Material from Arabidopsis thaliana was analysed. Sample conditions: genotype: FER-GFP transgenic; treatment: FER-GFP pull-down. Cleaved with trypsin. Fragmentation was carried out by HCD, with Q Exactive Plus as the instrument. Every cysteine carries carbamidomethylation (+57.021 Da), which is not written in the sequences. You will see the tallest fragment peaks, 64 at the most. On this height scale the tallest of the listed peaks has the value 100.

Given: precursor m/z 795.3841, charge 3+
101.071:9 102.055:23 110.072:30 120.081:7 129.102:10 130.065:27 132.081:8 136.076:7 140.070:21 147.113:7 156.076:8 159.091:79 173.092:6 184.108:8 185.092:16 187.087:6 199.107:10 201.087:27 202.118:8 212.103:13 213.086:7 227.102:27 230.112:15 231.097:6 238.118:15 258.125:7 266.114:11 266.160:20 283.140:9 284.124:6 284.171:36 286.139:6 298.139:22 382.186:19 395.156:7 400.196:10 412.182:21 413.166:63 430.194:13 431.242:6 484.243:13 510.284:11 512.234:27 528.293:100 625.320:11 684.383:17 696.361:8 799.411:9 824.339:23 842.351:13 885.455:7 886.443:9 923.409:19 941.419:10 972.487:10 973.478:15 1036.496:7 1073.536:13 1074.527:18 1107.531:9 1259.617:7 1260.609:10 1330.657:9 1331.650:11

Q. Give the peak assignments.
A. 147.113: y1, 284.171: y2, 431.242: y3, 528.293: y4, 684.383: y6, 885.455: y8, 972.487: y9, 1073.536: y10, 1259.617: y11, 1330.657: y12, 230.112: b2, 430.194: b4, 842.351: b8, 941.419: b9, 129.102: y1-H2O, 266.160: y2-H2O, 510.284: y4-H2O, 212.103: b2-H2O, 213.086: b2-NH3, 283.140: b3-H2O, 284.124: b3-NH3, 412.182: b4-H2O, 413.166: b4-NH3, 824.339: b8-H2O, 923.409: b9-H2O, 1036.496: b10-H2O, 1107.531: b11-H2O, 101.071: a1, 202.118: a2, 173.092: internal-TA, 199.107: internal-EP-CO, 201.087: internal-AE, 227.102: internal-EP, 258.125: internal-AW, 286.139: internal-ADV, 298.139: internal-AEP, 382.186: internal-PFH, 512.234: internal-PEADV, 625.320: internal-PEADVI, 102.055: E immonium, 110.072: H immonium, 120.081: F immonium, 159.091: W immonium, 1331.650: y12 iso1

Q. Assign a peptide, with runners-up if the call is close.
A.
  QTAEPEADVIAWTSSNGVPFHK - 90%